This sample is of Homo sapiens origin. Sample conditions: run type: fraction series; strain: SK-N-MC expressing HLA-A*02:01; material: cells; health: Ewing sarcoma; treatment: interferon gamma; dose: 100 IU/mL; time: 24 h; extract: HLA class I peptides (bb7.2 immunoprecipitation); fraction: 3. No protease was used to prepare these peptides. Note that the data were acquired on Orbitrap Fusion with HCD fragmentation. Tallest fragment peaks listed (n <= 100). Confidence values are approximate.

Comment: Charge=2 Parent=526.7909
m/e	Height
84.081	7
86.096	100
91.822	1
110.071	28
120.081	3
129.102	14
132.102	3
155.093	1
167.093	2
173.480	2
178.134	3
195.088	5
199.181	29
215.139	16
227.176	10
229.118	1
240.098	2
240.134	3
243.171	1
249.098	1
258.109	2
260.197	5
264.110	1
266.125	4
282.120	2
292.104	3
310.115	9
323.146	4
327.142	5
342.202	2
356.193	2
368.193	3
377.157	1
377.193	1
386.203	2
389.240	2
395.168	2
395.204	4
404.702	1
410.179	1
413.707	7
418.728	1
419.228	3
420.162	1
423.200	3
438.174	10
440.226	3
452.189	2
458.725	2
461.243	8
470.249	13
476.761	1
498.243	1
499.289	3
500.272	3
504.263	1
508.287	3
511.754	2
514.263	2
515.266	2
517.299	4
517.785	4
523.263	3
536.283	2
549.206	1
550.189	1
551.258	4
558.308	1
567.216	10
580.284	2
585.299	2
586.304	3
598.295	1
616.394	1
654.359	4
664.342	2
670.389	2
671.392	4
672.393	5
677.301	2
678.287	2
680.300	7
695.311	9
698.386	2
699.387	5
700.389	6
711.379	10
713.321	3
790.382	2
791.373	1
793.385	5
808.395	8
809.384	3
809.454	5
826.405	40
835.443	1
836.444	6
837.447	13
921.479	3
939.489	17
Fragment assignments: [(132.10, "y1+ +I"), (260.20, "y2+ +K"), (389.24, "y3+ +E"), (517.30, "y4+ +Q"), (654.36, "y5+ +H"), (711.38, "y6+ +G"), (356.19, "y6++"), (826.41, "y7+ +D"), (413.71, "y7++"), (939.49, "y8+ +L"), (470.25, "y8++"), (227.18, "b2+ +IL"), (342.20, "b3+ +D"), (536.28, "b5+ +GH"), (664.34, "b6+ +Q"), (793.39, "b7+ +E"), (921.48, "b8+ +K"), (461.24, "b8++"), (243.17, "y2-NH3+"), (499.29, "y4-H2O+"), (500.27, "y4-NH3+"), (808.40, "y7-H2O+"), (809.38, "y7-NH3+"), (404.70, "y7-H2O++"), (199.18, "a2+"), (508.29, "a5+"), (517.79, "p-H2O++"), (167.09, "internal GH-CO"), (195.09, "internal GH"), (229.12, "internal LD"), (240.10, "internal QE-H2O"), (258.11, "internal QE"), (266.13, "internal HQ"), (310.12, "internal DGH"), (323.15, "internal GHQ"), (368.19, "internal QEK-H2O"), (377.16, "internal HQE-H2O"), (386.20, "internal QEK"), (395.17, "internal HQE"), (423.20, "internal LDGH"), (438.17, "internal DGHQ"), (452.19, "internal GHQE"), (523.26, "internal HQEK"), (84.08, "imm(K-NH3)"), (86.10, "imm(L/I)"), (110.07, "imm(H)")]
Likeliest peptide: ILDGHQEKI - firm
Mods: none | Elemental formula: C46H77N13O15 | Matched intensity: 68% | Bonds covered: 8 of 8 | Protein's organism: Homo sapiens | Observed mass: 1051.567 Da | Stretches of unproven order: none